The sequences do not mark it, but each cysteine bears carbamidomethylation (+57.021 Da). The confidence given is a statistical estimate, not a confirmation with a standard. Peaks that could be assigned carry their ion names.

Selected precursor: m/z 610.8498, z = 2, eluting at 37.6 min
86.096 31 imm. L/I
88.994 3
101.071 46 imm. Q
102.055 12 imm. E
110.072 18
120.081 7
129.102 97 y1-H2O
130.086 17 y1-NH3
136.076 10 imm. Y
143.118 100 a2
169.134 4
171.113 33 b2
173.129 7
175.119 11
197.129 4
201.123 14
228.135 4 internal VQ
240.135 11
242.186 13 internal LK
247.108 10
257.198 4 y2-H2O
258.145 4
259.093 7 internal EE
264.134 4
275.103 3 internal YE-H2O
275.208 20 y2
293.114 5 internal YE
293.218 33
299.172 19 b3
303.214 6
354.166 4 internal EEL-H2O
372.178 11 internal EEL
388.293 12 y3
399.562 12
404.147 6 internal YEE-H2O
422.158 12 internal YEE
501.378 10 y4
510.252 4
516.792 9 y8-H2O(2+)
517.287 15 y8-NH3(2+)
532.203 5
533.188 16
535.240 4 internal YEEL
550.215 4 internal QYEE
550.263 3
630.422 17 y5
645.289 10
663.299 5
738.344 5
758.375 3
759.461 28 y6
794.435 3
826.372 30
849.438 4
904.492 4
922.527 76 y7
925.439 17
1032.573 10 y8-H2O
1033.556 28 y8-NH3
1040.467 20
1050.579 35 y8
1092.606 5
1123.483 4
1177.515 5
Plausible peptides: {"AVQYEELLKK": "secure, 99%"}
Elemental formula: C56H93N13O17; Monoisotopic mass: 1219.6812 Da; Mass error: +3.1 ppm; Precursor neutral mass: 1219.685 Da; Order taken from the database: A1-V2

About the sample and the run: Organism of origin: Schistosoma mansoni. Sample conditions: material: esophageal fragment; time: adult, 45 days after mouse infection. enzyme=trypsin.